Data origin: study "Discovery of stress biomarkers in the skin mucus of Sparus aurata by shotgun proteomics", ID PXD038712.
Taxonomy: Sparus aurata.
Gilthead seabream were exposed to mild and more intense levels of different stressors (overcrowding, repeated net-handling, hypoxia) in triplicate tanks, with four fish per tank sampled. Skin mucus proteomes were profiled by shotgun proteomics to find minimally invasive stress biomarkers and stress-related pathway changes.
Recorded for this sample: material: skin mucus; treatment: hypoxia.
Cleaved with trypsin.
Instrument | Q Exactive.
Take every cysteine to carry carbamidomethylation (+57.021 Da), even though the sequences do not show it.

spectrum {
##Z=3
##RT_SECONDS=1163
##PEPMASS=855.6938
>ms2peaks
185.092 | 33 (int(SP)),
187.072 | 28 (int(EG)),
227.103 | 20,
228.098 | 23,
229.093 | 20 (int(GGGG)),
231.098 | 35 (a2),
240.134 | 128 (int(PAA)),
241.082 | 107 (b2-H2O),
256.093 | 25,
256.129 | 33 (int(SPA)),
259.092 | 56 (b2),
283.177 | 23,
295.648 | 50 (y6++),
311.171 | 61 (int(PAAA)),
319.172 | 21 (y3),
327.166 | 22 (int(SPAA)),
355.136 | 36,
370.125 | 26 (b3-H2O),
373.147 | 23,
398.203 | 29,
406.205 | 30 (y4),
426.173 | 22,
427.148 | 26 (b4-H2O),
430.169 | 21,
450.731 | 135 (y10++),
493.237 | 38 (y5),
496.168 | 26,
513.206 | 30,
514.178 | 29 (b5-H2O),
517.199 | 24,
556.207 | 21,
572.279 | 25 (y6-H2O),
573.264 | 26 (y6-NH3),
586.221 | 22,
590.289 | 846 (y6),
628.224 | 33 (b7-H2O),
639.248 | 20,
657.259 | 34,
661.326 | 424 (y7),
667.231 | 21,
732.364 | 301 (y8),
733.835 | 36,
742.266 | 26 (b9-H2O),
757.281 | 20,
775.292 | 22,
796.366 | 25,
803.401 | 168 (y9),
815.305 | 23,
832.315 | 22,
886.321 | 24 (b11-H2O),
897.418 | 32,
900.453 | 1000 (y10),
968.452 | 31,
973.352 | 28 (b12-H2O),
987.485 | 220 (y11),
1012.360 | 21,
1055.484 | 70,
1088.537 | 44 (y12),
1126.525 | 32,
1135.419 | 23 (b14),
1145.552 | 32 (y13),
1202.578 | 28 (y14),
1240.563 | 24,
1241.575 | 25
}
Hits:
* EEEGSGGGGGSSGSGGGGGGTSPAAAPSSGSR | 0.90
Modified residues: none | Intensity explained: 84% | Cleavages seen: 14 of 31 | Source protein: Eukaryotic translation initiation factor 4B (EIF4B, A0A671XHA2) | Residues: 344-375 | Species: Sparus aurata | Precursor neutral mass: 2564.060 Da